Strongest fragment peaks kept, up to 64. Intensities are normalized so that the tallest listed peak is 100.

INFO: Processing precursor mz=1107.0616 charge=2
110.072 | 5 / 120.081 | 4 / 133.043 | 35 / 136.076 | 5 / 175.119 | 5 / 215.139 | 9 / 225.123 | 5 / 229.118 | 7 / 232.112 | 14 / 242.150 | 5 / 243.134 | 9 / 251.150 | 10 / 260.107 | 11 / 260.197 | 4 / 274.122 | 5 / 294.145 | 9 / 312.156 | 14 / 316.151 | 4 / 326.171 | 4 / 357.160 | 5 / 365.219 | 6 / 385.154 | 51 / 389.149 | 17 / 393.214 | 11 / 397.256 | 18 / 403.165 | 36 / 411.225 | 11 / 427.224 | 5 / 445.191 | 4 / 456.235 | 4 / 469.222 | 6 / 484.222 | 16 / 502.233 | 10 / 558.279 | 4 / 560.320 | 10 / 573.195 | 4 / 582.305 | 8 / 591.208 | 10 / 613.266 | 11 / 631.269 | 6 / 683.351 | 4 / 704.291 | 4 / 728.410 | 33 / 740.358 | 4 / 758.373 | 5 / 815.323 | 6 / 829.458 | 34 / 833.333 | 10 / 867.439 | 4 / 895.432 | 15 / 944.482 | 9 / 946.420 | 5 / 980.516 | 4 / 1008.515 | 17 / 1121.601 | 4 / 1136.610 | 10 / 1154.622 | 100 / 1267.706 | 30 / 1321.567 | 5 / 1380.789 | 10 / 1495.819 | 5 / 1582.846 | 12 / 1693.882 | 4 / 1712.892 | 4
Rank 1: ELC(+57.02)VESDILPLDTPAYHLK (0.99)
Formula: C99H157N23O32S
Precursor mass error: +0.0 ppm
Explained intensity: 77%
Neutral mass: 2212.109 Da
Fragment annotation: y2 = 260.197; y3 = 397.256; y4 = 560.320; y6 = 728.410; y7 = 829.458; y8 = 944.482; y10 = 1154.622; y11 = 1267.706; y12 = 1380.789; y13 = 1495.819; y14 = 1582.846; b2 = 243.134; b3 = 403.165; b4 = 502.233; b7 = 833.333; b8 = 946.420; y10-H2O = 1136.610; y15-H2O = 1693.882; b2-H2O = 225.123; b3-H2O = 385.154; b4-H2O = 484.222; b5-H2O = 613.266; b7-H2O = 815.323; a2 = 215.139; int. VE = 229.118; int. C(+57.02)V-CO = 232.112; int. HL = 251.150; int. C(+57.02)V = 260.107; int. LC(+57.02) = 274.122; int. VES = 316.151; int. PLD = 326.171; int. C(+57.02)VE = 389.149; int. ESDI = 445.191; int. PAYH = 469.222; int. PAYHL = 582.305; imm(H) = 110.072; imm(C(cam)) = 133.043; imm(Y) = 136.076

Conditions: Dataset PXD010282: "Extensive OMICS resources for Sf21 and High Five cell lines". Species listed for the study: Spodoptera frugiperda and Trichoplusia ni. The protease here was trypsin. Peaks come from MaxQuant's processed lists, in which most multiply charged fragments are given as 1+.